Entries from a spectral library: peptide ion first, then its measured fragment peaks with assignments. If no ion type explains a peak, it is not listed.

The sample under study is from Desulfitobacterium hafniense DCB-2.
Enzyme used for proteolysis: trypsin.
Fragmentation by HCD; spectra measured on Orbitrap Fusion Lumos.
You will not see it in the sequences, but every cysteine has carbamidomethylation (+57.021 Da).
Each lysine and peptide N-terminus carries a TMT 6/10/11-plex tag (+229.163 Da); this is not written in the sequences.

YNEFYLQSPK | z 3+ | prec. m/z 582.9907
[
101.0718 (int. 388) [imm(Q)]
120.0818 (int. 3139) [imm(F)]
136.0768 (int. 6537) [imm(Y)]
188.1046 (int. 290) [int. QS-CO]
198.0891 (int. 470) [int. QS-H2O]
216.0999 (int. 394) [int. QS]
230.1723 (int. 3281) [whole tag]
237.1703 (int. 2724) [y2(2+)]
242.1521 (int. 691) [int. LQ]
335.7113 (int. 344) [y4-H2O(2+)]
365.2424 (int. 450) [a1]
376.2799 (int. 5571) [y1]
393.2379 (int. 1207) [b1]
473.3336 (int. 9999) [y2]
479.2869 (int. 313) [a2]
507.2822 (int. 1943) [b2]
542.3561 (int. 515) [y3-H2O]
560.3668 (int. 3503) [y3]
608.3309 (int. 2042) [a3]
636.3257 (int. 8603) [b3]
670.4159 (int. 445) [y4-H2O]
671.4010 (int. 1019) [y4-NH3]
688.4267 (int. 1100) [y4]
755.4007 (int. 1836) [a4]
783.3955 (int. 6445) [b4]
801.5120 (int. 292) [y5]
918.4655 (int. 1207) [a5]
946.4603 (int. 3037) [b5]
1059.5457 (int. 396) [b6]
1060.5490 (int. 405) [b6 M+1]
]
Match probability: 0.99

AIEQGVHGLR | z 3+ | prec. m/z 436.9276
[
101.0717 (int. 1442) [imm(Q)]
102.0557 (int. 1570) [imm(E)]
110.0720 (int. 9286) [imm(H)]
158.0935 (int. 1626) [y1-NH3]
175.1201 (int. 4880) [y1]
195.0890 (int. 2737) [int. HG]
230.1718 (int. 2519) [whole tag]
241.6470 (int. 7348) [y4(2+)]
273.2143 (int. 1857) [a1]
288.2050 (int. 799) [y2]
294.1581 (int. 689) [int. GVH]
301.2095 (int. 8163) [b1]
308.1739 (int. 871) [int. HGL]
328.2002 (int. 958) [y3-NH3]
345.2269 (int. 9804) [y3]
386.2994 (int. 2602) [a2]
414.2945 (int. 9804) [b2]
465.2600 (int. 2153) [y4-NH3]
482.2866 (int. 9462) [y4]
515.3431 (int. 2158) [a3]
543.3381 (int. 9999) [b3]
581.3553 (int. 1371) [y5]
638.3771 (int. 3361) [y6]
643.4020 (int. 1072) [a4]
671.3973 (int. 3733) [b4]
700.4236 (int. 688) [a5]
711.3927 (int. 1083) [b5-NH3]
728.4189 (int. 7489) [b5]
749.4104 (int. 896) [y7-NH3]
766.4362 (int. 957) [y7]
799.4926 (int. 1265) [a6]
827.4877 (int. 828) [b6]
895.4790 (int. 834) [y8]
]
Match probability: 0.99

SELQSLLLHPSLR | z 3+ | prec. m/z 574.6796
[
110.0717 (int. 4631) [imm(H)]
175.1197 (int. 1904) [y1]
230.1712 (int. 802) [whole tag]
235.1200 (int. 1131) [int. HP]
251.1514 (int. 744) [int. LH]
305.1785 (int. 1300) [y5(2+)]
375.2368 (int. 564) [y3]
418.2528 (int. 625) [a2]
446.2474 (int. 3481) [b2]
454.2792 (int. 556) [y4-H2O]
455.2635 (int. 1830) [y4-NH3]
472.2903 (int. 9999) [y4]
531.3372 (int. 1838) [a3]
559.3324 (int. 3916) [b3]
609.3499 (int. 4035) [y5]
687.3912 (int. 3562) [b4]
722.4343 (int. 3720) [y6]
746.4293 (int. 763) [a5]
756.4130 (int. 2895) [b5-H2O]
774.4239 (int. 5893) [b5]
835.5189 (int. 2491) [y7]
859.5128 (int. 845) [a6]
869.4978 (int. 1169) [b6-H2O]
887.5089 (int. 4489) [b6]
1000.5931 (int. 2612) [b7]
1035.6365 (int. 1197) [y9]
1113.6774 (int. 691) [b8]
1114.6799 (int. 831) [b8 M+1]
]
Match probability: 0.99

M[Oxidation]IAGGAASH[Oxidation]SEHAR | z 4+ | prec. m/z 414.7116
[
110.0720 (int. 2225) [imm(H)]
158.0935 (int. 577) [y1-NH3]
175.1201 (int. 2013) [y1]
186.0885 (int. 2223) [int. AGG]
229.1310 (int. 751) [y2-NH3]
230.1717 (int. 2424) [whole tag]
246.1576 (int. 798) [y2]
354.1432 (int. 731) [int. SEH]
366.1907 (int. 757) [y3-NH3]
367.6724 (int. 770) [y6-H2O(2+)]
377.2080 (int. 9999) [b1]
383.2174 (int. 1765) [y3]
426.2942 (int. 1390) [b2-CH4SO]
462.2978 (int. 1777) [a2]
490.2928 (int. 5576) [b2]
512.2606 (int. 1400) [y4]
582.2665 (int. 700) [y5-NH3]
599.2930 (int. 7406) [y5]
734.3366 (int. 2737) [y6-H2O]
752.3468 (int. 600) [y6]
821.3685 (int. 538) [y7-H2O]
839.3797 (int. 691) [y7]
]
Match probability: 0.90